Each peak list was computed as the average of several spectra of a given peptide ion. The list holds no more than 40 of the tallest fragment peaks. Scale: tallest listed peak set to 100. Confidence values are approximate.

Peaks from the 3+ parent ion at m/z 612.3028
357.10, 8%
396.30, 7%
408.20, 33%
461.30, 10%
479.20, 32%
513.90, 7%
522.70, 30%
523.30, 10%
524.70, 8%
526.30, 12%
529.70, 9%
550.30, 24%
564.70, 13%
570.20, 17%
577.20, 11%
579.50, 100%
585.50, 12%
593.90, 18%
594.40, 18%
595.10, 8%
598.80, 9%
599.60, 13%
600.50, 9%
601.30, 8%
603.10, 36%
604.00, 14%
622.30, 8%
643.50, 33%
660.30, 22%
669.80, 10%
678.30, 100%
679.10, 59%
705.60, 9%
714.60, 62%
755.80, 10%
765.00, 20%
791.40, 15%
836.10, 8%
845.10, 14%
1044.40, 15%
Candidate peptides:
1) GVVHC(+57.02)TGGYLLGAAATC(+57.02)K 90%
Modifications: carbamidomethylation on C5 and carbamidomethylation on C17 | Formula: C78H127N23O24S2 | Matched intensity: 64% | Bonds covered: 7 of 17 | Species: Schizosaccharomyces pombe
Peak labels:
m/z 396.30: y8++
m/z 408.20: y3+
m/z 461.30: y4-H2O+
m/z 479.20: y4+
m/z 513.90: b10-H2O++
m/z 522.70: b10++
m/z 550.30: y5+
m/z 579.50: b11++
m/z 598.80: b12-H2O++
m/z 643.50: b13++
m/z 660.30: y7-H2O+
m/z 669.80: b14-H2O++
m/z 678.30: y7+
m/z 714.60: b15++
m/z 765.00: b16++
m/z 791.40: y8+
m/z 836.10: b17-H2O++
m/z 845.10: b17++
m/z 1044.40: b10+

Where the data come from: The analysed material came from Schizosaccharomyces pombe. The fragments were produced by CID. Fragment m/z values are accurate only to about 0.5.